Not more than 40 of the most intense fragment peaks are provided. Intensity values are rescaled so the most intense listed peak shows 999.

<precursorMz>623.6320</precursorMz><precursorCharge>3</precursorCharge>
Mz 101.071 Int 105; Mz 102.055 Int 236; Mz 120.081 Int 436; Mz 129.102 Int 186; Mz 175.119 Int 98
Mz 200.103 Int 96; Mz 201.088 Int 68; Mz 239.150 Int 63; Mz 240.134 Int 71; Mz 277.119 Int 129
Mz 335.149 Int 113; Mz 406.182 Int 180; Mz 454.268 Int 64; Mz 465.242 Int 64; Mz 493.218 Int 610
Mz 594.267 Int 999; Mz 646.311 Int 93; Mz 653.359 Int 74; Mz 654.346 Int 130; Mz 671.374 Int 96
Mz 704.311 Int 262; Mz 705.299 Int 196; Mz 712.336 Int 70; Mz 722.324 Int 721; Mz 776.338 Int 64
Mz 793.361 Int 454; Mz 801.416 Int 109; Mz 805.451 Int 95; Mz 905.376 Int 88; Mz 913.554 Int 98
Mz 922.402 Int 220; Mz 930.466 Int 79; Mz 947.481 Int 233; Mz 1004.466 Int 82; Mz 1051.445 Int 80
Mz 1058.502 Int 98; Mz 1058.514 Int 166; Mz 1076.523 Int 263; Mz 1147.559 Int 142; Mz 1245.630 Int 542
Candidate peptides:
1) QKLTAEFEEAQTSAC(cam)R: 0.99
Calculated monoisotopic mass: 1867.8734 Da
Explained intensity: 83%
Bonds covered: 10 of 15
Organism: Homo sapiens
Observed mass: 1867.874 Da
Residues whose order the peaks leave open: Q1-E6
Peak identities:
* 175.119 = y1
* 335.149 = y2
* 406.182 = y3
* 493.218 = y4
* 594.267 = y5
* 722.324 = y6
* 793.361 = y7
* 922.402 = y8
* 1051.445 = y9
* 671.374 = b6
* 947.481 = b8
* 1076.523 = b9
* 1147.559 = b10
* 704.311 = y6-H2O
* 705.299 = y6-NH3
* 776.338 = y7-NH3
* 905.376 = y8-NH3
* 239.150 = b2-H2O
* 240.134 = b2-NH3
* 120.081 = b2-H2O++
* 454.268 = b4-NH3
* 653.359 = b6-H2O
* 654.346 = b6-NH3
* 801.416 = b7-NH3
* 465.242 = b8-H2O++
* 1058.514 = b9-H2O
* 101.071 = a1
* 200.103 = int(AQ)
* 201.088 = int(AE)
* 277.119 = int(EF)
* 102.055 = imm E

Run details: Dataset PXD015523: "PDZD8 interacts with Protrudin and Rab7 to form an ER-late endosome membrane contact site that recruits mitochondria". Organism: Homo sapiens. Sample conditions: strain: HCT116; material: cells; treatment: DSP crosslinking; extract: immunoprecipitation, on-bead tryptic digest. Proteins were proteolysed with trypsin. Instrument | Q Exactive Plus. Fragments with a clear isotope pattern were recalculated as singly charged ions.